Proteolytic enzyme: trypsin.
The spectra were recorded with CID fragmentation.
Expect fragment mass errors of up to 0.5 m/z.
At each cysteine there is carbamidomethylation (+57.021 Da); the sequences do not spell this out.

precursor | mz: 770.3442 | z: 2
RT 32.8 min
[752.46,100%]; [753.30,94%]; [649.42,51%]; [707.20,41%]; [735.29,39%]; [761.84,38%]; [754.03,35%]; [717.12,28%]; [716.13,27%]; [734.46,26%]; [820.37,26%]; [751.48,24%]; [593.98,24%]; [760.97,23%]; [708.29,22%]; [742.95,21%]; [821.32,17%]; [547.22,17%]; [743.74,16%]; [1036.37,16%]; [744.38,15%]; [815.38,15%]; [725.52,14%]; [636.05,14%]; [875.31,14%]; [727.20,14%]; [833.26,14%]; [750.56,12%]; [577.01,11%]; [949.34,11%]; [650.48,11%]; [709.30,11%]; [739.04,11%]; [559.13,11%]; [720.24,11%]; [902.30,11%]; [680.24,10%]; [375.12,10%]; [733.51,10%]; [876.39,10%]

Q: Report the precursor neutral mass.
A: With 1.00728 as the proton mass, (m/z − 1.00728) × 2 = 1538.674 Da.

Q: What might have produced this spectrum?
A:
- LECTSEICTAAER - very strong

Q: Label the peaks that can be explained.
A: 375.12: y3 or a3, 547.22: y5, 649.42: y11++, 707.20: y6, 708.29: y6 13C, 720.24: b6, 815.38: b7-H2O, 820.37: y7, 821.32: y7 13C, 833.26: b7, 949.34: y8, 1036.37: y9

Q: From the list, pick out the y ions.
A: y5, y6, y7, y8, y9 and y11.

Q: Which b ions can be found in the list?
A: b6 and b7.

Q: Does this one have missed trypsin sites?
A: No site was missed.